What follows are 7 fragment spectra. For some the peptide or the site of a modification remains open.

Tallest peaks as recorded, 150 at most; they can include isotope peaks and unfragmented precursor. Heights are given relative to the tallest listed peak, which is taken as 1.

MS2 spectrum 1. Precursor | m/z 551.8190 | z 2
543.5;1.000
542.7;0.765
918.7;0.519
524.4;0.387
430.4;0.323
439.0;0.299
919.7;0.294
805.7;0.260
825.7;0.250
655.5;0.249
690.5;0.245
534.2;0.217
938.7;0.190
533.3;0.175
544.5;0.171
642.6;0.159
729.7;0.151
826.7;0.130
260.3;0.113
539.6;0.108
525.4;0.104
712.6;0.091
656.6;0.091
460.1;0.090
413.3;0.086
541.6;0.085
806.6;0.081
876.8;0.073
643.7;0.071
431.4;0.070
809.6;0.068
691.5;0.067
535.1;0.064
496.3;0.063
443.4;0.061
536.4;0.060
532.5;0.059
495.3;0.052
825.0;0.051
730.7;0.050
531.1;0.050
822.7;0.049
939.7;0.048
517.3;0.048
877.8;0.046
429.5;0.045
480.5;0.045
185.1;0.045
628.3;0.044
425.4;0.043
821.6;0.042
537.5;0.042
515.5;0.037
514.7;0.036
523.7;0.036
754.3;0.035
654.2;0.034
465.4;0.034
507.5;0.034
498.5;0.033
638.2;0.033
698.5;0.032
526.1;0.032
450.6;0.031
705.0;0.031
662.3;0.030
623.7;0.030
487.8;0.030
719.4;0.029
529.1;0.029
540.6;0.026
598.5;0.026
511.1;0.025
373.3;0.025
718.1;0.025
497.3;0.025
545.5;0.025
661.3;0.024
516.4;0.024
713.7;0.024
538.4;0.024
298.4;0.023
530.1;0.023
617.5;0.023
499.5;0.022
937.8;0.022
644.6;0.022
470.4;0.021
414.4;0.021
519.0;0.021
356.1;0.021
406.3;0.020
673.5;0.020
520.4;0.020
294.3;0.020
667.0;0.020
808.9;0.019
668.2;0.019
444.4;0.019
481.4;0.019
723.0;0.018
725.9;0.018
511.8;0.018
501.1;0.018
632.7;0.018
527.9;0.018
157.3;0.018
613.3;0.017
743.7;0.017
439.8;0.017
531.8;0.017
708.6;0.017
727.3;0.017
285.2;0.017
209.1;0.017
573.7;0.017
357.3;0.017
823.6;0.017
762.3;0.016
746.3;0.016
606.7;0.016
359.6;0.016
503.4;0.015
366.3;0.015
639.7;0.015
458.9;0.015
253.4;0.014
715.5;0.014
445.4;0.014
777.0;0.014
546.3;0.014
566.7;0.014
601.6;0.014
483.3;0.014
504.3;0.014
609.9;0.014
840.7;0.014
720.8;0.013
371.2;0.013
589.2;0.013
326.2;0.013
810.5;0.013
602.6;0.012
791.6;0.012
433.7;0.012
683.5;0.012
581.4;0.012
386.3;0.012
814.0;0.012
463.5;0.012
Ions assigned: 185.1 -> b2, 294.3 -> y2, 298.4 -> b3, 413.3 -> b4, 414.4 -> b4 M+1, 460.1 -> y7^2+, 480.5 -> y3, 481.4 -> y3 M+1, 542.7 -> prec-H2O^2+, 623.7 -> b6, 690.5 -> y5, 691.5 -> y5 M+1, 805.7 -> y6, 806.6 -> y6 M+1, 809.6 -> b7, 810.5 -> b7 M+1, 918.7 -> y7, 919.7 -> y7 M+1, 938.7 -> b8-H2O, 939.7 -> b8-H2O M+1
Assignment: ALLDPLWFK, toss-up

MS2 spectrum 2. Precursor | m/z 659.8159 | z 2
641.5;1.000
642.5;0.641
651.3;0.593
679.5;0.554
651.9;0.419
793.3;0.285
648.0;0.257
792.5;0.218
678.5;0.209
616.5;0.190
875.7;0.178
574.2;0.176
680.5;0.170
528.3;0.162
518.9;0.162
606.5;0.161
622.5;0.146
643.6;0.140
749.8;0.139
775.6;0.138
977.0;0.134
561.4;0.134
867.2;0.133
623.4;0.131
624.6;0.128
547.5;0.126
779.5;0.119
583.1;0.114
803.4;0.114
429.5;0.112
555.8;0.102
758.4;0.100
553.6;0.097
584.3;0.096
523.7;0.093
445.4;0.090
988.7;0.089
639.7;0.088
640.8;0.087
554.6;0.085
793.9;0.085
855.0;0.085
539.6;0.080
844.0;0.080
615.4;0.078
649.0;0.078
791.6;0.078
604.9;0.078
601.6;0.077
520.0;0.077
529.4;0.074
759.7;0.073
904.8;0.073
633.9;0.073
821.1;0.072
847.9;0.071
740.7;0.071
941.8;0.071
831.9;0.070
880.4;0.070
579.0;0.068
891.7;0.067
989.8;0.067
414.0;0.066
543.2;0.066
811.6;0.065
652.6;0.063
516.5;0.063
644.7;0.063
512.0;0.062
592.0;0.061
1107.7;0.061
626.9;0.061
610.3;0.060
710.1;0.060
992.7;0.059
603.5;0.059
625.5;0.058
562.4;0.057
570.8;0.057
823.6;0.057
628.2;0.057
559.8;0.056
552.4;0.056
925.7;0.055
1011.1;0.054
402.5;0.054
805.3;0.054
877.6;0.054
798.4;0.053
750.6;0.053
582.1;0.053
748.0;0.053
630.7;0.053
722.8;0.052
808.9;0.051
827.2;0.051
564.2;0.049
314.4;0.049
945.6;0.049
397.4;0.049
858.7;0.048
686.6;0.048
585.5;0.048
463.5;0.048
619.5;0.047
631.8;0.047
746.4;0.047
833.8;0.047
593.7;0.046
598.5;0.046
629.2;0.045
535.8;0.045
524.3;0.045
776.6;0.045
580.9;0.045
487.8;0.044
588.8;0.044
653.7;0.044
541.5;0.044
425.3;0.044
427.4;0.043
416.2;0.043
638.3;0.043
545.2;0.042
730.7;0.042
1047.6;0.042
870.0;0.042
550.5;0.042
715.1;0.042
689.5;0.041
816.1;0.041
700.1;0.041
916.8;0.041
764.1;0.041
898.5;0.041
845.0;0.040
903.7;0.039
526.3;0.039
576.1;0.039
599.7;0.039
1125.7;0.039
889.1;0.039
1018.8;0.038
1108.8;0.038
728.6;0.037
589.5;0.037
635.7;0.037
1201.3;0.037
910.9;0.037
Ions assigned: nothing assigned
Assignment: unidentified

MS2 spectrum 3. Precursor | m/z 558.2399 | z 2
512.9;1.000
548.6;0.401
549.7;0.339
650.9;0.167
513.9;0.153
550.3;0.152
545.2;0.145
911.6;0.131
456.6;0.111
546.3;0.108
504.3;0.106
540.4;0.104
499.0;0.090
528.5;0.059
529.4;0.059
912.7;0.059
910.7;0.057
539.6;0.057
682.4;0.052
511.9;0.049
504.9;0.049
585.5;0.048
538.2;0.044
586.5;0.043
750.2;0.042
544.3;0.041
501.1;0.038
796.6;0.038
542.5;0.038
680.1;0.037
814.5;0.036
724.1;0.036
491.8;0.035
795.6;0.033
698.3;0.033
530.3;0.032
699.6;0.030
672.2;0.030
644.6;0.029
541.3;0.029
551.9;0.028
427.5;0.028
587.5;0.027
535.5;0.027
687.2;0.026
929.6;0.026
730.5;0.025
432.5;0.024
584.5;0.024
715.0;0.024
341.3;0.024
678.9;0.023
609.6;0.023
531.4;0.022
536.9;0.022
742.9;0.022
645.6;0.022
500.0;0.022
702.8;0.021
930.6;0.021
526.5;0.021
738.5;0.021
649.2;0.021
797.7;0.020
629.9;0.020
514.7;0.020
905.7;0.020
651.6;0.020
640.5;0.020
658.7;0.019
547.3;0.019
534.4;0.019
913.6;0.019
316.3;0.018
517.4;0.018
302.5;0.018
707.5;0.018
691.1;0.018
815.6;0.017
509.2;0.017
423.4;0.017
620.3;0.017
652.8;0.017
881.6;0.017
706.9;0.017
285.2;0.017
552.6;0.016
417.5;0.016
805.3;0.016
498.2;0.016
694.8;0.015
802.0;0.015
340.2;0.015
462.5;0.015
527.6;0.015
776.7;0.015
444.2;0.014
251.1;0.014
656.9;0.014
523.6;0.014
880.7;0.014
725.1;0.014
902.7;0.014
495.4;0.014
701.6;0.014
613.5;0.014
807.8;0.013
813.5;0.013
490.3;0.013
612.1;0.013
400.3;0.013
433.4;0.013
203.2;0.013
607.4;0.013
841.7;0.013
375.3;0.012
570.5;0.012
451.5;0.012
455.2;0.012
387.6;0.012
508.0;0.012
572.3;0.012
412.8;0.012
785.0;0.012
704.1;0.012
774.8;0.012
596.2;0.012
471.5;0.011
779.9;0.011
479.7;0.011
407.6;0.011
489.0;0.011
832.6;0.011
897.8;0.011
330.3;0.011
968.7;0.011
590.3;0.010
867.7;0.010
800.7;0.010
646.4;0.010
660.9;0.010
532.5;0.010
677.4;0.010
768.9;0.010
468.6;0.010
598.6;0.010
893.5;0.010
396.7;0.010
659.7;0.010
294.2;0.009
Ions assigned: nothing assigned
Assignment: none found

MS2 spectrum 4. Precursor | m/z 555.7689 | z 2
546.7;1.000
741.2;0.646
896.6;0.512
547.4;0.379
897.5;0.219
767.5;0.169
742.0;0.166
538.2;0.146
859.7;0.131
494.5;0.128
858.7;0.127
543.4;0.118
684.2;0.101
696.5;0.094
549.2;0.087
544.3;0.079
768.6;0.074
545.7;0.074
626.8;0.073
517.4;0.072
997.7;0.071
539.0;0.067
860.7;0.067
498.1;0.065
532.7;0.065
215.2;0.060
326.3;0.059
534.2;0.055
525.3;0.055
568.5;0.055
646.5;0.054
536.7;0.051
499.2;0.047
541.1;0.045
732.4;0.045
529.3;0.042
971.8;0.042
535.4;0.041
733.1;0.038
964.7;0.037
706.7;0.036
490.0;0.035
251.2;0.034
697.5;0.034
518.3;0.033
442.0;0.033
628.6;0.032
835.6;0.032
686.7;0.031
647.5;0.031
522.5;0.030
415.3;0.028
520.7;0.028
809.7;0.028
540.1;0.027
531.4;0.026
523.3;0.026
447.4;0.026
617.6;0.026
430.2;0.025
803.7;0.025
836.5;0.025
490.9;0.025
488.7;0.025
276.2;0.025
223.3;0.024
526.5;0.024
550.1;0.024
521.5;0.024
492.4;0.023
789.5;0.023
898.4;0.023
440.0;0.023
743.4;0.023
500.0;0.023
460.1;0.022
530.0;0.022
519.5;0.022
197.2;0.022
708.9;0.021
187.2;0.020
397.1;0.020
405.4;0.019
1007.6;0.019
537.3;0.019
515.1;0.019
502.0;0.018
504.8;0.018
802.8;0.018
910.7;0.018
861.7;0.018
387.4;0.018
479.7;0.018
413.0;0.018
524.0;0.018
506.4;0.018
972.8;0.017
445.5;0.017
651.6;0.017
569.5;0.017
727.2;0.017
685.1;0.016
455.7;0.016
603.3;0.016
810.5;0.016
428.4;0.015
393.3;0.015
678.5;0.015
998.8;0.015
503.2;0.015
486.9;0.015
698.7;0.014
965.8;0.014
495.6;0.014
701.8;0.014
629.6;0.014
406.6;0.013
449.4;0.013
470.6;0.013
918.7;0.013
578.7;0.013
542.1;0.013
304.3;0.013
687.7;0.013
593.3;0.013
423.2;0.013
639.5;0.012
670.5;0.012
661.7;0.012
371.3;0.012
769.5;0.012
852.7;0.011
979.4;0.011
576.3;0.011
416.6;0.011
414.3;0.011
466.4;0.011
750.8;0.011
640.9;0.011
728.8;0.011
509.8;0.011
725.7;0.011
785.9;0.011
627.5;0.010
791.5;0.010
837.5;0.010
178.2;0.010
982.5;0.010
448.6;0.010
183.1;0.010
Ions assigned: nothing assigned
Assignment: no peptide assigned

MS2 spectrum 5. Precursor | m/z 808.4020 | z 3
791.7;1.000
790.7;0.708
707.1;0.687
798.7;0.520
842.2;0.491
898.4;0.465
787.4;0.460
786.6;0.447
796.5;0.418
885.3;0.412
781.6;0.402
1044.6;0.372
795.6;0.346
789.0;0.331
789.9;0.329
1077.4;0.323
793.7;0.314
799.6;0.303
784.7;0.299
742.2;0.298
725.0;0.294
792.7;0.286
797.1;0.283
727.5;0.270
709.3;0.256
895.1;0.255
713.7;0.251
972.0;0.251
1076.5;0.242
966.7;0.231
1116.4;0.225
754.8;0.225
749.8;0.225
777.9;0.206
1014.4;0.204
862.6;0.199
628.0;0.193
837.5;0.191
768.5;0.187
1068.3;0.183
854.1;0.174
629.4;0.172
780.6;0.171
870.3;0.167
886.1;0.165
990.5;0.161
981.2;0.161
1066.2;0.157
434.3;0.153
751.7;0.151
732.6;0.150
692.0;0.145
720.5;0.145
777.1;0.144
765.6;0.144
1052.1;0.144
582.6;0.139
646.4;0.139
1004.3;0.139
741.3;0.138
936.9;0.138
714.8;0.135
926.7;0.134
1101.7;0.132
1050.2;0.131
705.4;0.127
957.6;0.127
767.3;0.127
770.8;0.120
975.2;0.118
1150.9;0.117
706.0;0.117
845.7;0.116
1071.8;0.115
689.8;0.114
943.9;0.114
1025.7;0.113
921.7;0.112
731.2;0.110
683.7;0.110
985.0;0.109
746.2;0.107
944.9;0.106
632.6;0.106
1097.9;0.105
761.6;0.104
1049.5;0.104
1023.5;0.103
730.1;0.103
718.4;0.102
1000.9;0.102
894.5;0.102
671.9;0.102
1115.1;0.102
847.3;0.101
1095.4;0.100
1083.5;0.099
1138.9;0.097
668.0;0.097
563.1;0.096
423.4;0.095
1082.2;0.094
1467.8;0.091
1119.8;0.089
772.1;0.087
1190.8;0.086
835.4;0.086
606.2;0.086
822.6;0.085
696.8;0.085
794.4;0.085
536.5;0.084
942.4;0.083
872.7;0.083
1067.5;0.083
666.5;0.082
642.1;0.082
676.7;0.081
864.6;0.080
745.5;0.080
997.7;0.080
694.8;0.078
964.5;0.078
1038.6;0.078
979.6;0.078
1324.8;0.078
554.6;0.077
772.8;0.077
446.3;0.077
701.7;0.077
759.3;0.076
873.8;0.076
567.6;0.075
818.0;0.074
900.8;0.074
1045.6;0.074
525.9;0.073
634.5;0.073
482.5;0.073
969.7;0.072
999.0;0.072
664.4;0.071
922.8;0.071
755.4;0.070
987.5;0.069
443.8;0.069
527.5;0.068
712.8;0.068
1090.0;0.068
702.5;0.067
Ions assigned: nothing assigned
Assignment: not identified

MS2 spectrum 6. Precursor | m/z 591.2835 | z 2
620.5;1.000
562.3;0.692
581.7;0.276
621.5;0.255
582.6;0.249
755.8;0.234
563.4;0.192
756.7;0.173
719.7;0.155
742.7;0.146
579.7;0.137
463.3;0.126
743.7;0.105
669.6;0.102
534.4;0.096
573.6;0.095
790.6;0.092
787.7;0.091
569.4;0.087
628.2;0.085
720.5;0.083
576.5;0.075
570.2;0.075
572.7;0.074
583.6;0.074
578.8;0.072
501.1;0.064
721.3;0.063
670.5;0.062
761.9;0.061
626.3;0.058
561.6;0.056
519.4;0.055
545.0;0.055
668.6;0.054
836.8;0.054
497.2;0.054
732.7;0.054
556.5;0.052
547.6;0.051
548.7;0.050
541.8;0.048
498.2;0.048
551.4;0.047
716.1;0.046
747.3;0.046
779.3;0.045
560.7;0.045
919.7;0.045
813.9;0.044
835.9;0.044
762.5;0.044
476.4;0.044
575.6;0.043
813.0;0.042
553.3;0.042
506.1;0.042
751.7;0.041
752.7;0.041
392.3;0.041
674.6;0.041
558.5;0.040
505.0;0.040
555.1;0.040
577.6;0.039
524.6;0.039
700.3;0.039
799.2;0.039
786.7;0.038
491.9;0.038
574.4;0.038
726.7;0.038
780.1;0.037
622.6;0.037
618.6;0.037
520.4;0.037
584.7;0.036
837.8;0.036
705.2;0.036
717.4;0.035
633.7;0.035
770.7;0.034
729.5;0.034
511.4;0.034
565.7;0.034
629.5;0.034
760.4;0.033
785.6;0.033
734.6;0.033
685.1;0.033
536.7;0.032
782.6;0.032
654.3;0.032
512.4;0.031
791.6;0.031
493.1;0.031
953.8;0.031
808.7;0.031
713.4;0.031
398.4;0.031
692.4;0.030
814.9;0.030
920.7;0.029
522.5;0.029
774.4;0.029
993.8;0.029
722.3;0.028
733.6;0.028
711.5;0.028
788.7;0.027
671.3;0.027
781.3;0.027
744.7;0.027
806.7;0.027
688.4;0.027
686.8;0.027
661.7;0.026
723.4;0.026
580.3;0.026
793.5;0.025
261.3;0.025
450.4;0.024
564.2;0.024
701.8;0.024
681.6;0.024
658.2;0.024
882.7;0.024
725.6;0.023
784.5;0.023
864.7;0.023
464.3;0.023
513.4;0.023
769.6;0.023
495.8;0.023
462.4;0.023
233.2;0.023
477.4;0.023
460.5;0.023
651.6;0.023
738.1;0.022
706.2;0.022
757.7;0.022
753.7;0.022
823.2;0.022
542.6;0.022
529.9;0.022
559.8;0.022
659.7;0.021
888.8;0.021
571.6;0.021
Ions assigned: nothing assigned
Assignment: unidentified

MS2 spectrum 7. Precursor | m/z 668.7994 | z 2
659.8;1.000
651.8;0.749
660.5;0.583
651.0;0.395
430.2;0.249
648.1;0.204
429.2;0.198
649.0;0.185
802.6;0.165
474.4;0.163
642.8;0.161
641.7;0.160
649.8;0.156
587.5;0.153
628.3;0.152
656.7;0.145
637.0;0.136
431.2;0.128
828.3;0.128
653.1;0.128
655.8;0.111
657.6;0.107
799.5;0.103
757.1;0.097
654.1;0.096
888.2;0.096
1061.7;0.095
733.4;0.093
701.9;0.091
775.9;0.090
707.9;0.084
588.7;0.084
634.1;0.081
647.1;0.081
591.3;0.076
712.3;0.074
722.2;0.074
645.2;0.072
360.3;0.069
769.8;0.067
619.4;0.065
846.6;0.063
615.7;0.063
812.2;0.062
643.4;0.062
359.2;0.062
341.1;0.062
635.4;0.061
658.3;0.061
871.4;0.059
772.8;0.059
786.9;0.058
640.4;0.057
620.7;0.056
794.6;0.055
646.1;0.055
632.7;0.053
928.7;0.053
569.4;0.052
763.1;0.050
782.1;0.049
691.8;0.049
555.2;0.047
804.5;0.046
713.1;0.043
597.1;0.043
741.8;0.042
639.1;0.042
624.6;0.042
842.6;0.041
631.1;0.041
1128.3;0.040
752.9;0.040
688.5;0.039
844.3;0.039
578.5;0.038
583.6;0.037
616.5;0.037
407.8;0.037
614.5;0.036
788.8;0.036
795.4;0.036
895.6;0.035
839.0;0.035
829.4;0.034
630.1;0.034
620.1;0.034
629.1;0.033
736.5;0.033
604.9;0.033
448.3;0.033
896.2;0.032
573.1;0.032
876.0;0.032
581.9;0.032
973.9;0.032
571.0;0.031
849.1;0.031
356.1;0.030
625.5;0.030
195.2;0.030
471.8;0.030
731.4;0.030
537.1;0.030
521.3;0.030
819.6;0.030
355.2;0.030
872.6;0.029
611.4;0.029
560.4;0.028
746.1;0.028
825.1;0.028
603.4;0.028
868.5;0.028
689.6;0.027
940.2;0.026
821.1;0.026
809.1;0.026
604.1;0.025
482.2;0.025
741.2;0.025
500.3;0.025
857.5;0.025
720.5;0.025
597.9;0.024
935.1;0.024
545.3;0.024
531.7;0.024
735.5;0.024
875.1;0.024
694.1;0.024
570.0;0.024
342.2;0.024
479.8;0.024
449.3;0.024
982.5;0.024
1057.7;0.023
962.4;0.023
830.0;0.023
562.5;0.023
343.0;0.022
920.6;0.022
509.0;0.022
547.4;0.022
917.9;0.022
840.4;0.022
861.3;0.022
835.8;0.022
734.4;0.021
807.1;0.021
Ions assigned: 360.3 -> y3, 474.4 -> y4, 587.5 -> y5, 659.8 -> prec-H2O^2+, 688.5 -> y6, 733.4 -> b7-NH3, 734.4 -> b7-NH3 M+1, 802.6 -> y7, 1061.7 -> y10
Assignment: QM(+15.99)GSDNTLNNAR, toss-up

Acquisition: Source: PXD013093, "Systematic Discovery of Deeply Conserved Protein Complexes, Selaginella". Species of origin: Selaginella moellendorffii. Proteolysis: trypsin. Measured on Orbitrap Fusion Lumos. Fragment tolerance: 0.5 m/z.